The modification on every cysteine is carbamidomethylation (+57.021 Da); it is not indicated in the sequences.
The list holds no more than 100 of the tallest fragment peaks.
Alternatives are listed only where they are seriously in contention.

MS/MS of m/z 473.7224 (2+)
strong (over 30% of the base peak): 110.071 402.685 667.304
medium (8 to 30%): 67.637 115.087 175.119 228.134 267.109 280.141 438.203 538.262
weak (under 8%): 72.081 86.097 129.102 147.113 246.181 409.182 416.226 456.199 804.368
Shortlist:
- AAHEYAER	99%
Chemical formula: C40H59N13O14
Error: -0.2 ppm
Matched intensity: 85%
Backbone bonds with an ion: 5 of 7
Taxon: Pseudomonas putida
Order taken from the database: Y5-E7
Fragment ions:
m/z 402.685: y6++
m/z 110.071: imm(H)
m/z 667.304: y5
m/z 538.262: y4
m/z 175.119: y1
m/z 280.141: b3
m/z 438.203: y7++
m/z 115.087: a2
m/z 267.109: internal HE
m/z 804.368: y6
m/z 409.182: b4

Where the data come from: The sample material stems from Pseudomonas putida KT2440. The sample: strain: PaW85 (KT2440 isogenic); material: whole cells; genotype: wild type; medium: M9 glucose + casamino acids; time: mid-log phase. Protein cleavage by trypsin. Data acquired on LTQ Orbitrap XL.